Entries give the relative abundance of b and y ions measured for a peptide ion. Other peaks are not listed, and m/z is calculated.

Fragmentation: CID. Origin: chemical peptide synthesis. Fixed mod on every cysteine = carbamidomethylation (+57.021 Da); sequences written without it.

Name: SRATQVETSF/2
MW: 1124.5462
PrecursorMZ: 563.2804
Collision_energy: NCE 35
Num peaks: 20
166.086 17 y1
244.140 6 b2
253.118 61 y2
315.178 3 b3
322.180 1 b6(2+)
354.166 50 y3
386.701 8 b7(2+)
416.225 15 b4
437.225 22 b8(2+)
480.741 86 b9(2+)
483.209 54 y4
544.284 45 b5
582.277 28 y5
643.352 88 b6
710.336 6 y6
772.395 99 b7
811.383 3 y7
873.442 100 b8
882.420 7 y8
960.474 54 b9

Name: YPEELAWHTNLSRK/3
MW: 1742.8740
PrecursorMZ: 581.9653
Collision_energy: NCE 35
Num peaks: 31
261.123 9 b2
303.214 1 y2
359.714 3 y6(2+)
390.166 7 b3
390.246 7 y3
428.243 7 y7(2+)
503.330 5 y4
513.738 9 b8(2+)
519.209 4 b4
521.283 19 y8(2+)
556.802 20 y9(2+)
564.261 14 b9(2+)
613.344 12 y10(2+)
617.373 7 y5
621.283 3 b10(2+)
632.293 3 b5
677.825 32 b11(2+)
677.865 32 y11(2+)
703.330 3 b6
718.421 13 y6
721.341 1 b12(2+)
742.386 100 y12(2+)
790.913 70 y13(2+)
799.392 5 b13(2+)
855.480 2 y7
889.409 2 b7
1026.468 1 b8
1041.559 1 y8
1112.596 1 y9
1127.516 1 b9
1225.680 1 y10

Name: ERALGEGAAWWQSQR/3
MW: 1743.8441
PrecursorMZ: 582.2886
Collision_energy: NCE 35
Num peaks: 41
175.119 3 y1
179.098 1 b3(2+)
259.638 2 y4(2+)
264.150 1 b5(2+)
286.151 2 b2
303.178 10 y2
352.677 18 y5(2+)
357.182 2 b7(2+)
357.188 2 b3
390.210 54 y3
392.701 13 b8(2+)
428.220 40 b9(2+)
445.717 34 y6(2+)
470.272 2 b4
481.236 19 y7(2+)
516.754 4 y8(2+)
518.268 55 y4
521.259 100 b10(2+)
527.294 3 b5
545.265 4 y9(2+)
609.786 1 y10(2+)
614.299 63 b11(2+)
638.297 3 y11(2+)
656.336 5 b6
678.328 90 b12(2+)
704.347 84 y5
713.358 6 b7
721.844 21 b13(2+)
730.357 2 y13(2+)
784.395 19 b8
785.873 25 b14(2+)
808.408 2 y14(2+)
855.432 43 b9
890.427 33 y6
961.464 6 y7
1032.501 1 y8
1041.511 16 b10
1089.522 1 y9
1227.591 2 b11
1355.649 1 b12
1388.671 1 y12

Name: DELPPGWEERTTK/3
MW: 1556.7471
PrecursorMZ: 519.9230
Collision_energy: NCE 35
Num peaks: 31
147.113 1 y1
175.108 1 y3(2+)
245.077 31 b2
248.160 1 y2
253.158 1 y4(2+)
317.680 1 y5(2+)
349.208 1 y3
358.161 14 b3
382.201 1 y6(2+)
455.214 2 b4
475.241 4 y7(2+)
503.751 2 y8(2+)
505.309 3 y4
552.266 5 b5
552.278 5 y9(2+)
600.804 100 y10(2+)
605.280 1 b10(2+)
609.288 1 b6
634.352 1 y5
655.804 1 b11(2+)
657.346 62 y11(2+)
706.328 3 b12(2+)
763.394 1 y6
795.367 1 b7
924.410 1 b8
949.474 1 y7
1006.495 1 y8
1053.452 1 b9
1103.548 1 y9
1200.601 1 y10
1310.601 1 b11